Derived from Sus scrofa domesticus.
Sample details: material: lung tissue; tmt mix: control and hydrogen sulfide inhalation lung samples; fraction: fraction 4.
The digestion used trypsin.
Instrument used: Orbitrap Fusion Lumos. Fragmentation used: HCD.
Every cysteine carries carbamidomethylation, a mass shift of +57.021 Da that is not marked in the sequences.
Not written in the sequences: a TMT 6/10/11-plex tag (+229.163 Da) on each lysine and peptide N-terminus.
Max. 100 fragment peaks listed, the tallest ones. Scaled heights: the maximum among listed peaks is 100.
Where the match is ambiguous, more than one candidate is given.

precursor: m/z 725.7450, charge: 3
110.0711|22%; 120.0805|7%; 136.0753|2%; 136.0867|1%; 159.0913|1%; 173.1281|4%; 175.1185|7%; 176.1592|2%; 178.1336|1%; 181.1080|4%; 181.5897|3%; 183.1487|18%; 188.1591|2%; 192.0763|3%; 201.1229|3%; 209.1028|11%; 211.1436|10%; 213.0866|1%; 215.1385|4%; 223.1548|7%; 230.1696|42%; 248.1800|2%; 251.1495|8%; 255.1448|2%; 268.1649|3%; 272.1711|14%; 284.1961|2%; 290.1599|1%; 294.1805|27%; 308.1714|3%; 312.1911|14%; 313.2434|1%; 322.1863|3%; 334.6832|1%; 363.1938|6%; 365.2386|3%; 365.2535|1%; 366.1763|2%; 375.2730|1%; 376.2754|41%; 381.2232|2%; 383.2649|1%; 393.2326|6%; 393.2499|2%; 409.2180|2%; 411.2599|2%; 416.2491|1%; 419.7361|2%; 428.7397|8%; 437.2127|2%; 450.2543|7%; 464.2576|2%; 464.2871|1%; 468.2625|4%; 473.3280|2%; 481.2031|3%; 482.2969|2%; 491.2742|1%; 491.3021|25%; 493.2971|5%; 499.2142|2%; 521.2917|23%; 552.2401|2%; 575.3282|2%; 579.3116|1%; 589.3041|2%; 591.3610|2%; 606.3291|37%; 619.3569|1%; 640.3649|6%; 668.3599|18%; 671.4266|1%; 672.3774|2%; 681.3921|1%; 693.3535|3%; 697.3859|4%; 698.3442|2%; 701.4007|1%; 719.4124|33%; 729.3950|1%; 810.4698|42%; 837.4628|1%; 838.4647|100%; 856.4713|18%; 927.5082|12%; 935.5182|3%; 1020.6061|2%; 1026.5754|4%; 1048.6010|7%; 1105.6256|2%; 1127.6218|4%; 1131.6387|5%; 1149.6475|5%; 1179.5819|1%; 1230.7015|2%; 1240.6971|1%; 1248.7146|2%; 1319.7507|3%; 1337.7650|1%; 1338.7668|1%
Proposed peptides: {"YGAFGLPITVAHLDDK": "99%"}
Monoisotopic mass: 2174.2141 Da; Intensity explained: 87%; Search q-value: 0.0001; Measured neutral mass: 2174.213 Da; Stretches of unproven order: G5-L6
Fragment matches: 376.28 = y1, 491.30 = y2, 606.33 = y3, 719.41 = y4, 856.47 = y5, 428.74 = y5²⁺, 927.51 = y6, 464.26 = y6²⁺, 1026.58 = y7, 1127.62 = y8, 1240.70 = y9, 1337.77 = y10, 393.23 = b1, 450.25 = b2, 521.29 = b3, 668.36 = b4, 838.46 = b6, 935.52 = b7, 1048.60 = b8, 1149.65 = b9, 1248.71 = b10, 1319.75 = b11, 589.30 = y3-NH3, 701.40 = y4-H2O, 419.74 = y5-H2O²⁺, 1131.64 = b9-H2O, 1230.70 = b10-H2O, 365.24 = a1, 493.30 = a3, 640.36 = a4, 810.47 = a6, 1020.61 = a8, 173.13 = int TV-CO, 181.11 = int AH-CO, 183.15 = int LP-CO, 201.12 = int TV, 209.10 = int AH, 211.14 = int LP, 215.14 = int IT, 223.15 = int HL-CO, 251.15 = int HL, 268.16 = int GLP, 294.18 = int PIT-H2O, 308.17 = int VAH, 312.19 = int PIT, 322.19 = int AHL, 366.18 = int HLD, 409.22 = int TVAH, 411.26 = int PITV, 437.21 = int AHLD, 481.20 = int HLDD, 482.30 = int PITVA, 619.36 = int PITVAH, 110.07 = imm. H, 120.08 = imm. F, 136.08 = imm. Y, 230.17 = cleaved tag, 1338.77 = y10 M+1